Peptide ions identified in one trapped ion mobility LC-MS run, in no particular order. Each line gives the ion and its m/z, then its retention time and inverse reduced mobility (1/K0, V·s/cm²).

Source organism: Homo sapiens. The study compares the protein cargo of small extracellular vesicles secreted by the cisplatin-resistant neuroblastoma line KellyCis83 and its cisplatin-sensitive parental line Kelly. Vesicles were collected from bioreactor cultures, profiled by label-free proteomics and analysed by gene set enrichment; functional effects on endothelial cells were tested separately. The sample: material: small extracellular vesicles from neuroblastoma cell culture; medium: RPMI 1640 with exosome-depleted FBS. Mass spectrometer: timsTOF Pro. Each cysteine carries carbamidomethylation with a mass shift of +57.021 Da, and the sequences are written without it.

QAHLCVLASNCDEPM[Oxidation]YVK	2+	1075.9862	25.5	1.202
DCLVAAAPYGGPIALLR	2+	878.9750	49.7	1.117
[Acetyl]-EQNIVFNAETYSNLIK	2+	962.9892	49.1	1.166
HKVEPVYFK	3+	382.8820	12.2	0.766
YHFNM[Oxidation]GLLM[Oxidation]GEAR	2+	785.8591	24.9	1.036
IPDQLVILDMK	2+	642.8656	43.6	0.968
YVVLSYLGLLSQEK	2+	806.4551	51.7	1.088
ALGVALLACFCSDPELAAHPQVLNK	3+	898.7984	48.8	1.119
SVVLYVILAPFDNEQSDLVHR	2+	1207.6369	55.5	1.357
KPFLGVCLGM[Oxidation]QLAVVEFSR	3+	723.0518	47.4	0.905
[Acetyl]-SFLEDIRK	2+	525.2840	29.1	0.858
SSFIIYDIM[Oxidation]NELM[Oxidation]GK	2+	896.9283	50.3	1.115
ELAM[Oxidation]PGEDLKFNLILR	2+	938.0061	42.7	1.159
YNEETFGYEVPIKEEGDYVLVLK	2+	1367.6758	45.8	1.369
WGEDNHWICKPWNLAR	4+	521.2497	34.3	0.852
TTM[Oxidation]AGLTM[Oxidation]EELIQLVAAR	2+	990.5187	47.4	1.169
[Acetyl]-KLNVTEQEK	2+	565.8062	13.0	0.886
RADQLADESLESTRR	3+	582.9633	14.3	0.873
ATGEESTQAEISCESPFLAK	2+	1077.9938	31.7	1.192
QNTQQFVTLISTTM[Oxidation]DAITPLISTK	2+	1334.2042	56.5	1.380
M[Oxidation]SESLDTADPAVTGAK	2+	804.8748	20.4	1.041
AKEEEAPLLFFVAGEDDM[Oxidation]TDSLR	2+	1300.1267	48.7	1.317
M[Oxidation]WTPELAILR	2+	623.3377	43.1	0.940
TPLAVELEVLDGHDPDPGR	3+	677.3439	41.6	0.924